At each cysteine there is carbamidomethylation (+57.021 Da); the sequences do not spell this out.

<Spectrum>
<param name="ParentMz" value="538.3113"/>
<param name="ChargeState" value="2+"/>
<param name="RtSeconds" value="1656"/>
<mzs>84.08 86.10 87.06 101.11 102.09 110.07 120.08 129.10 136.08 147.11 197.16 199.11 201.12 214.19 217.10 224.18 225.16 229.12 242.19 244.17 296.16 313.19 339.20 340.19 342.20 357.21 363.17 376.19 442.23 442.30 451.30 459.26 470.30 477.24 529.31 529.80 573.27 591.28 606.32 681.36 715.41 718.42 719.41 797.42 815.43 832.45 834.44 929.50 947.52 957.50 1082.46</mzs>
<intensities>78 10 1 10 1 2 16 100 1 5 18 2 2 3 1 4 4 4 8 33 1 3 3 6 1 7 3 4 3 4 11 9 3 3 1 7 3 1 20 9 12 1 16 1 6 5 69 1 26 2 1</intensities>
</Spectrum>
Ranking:
1) KIDIFTNPK [very high]
PTMs: none
Formula: C50H82N12O14
Calculated mass: 1074.6073 Da
Mass error: +0.7 ppm
Protein: Heat shock protein Hsp88 (SMACR_01721, A0A8S8ZYJ1)
Protein positions: 252-260
Observed mass: 1074.608 Da
Annotation: 84.08 = immonium K-NH3 | 86.10 = immonium L/I | 87.06 = immonium N | 101.11 = a1 | 120.08 = immonium F | 129.10 = y1-H2O | 147.11 = y1 | 201.12 = int ID-CO | 214.19 = a2 | 224.18 = b2-H2O | 225.16 = b2-NH3 | 229.12 = int ID | 242.19 = b2 | 244.17 = y2 | 339.20 = b3-H2O | 340.19 = b3-NH3 | 342.20 = int IDI | 357.21 = b3 | 363.17 = int FTN | 376.19 = int DIF | 442.23 = y4-NH3 | 442.30 = a4 | 470.30 = b4 | 477.24 = int DIFT | 529.31 = precursor-H2O++ | 529.80 = precursor-NH3++ | 606.32 = y5 | 719.41 = y6 | 815.43 = b7-NH3 | 834.44 = y7 | 929.50 = b8 | 947.52 = y8

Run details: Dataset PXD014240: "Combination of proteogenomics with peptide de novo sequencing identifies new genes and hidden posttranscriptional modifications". Sample organism: Sordaria macrospora. Recorded for this sample: strain: R19027 (wild type); genotype: wild type; genome: PRJNA391581; material: mycelium; time: 7 days; medium: BMM liquid medium; method: trypsin digestion, pH 8. Proteins were proteolysed with trypsin.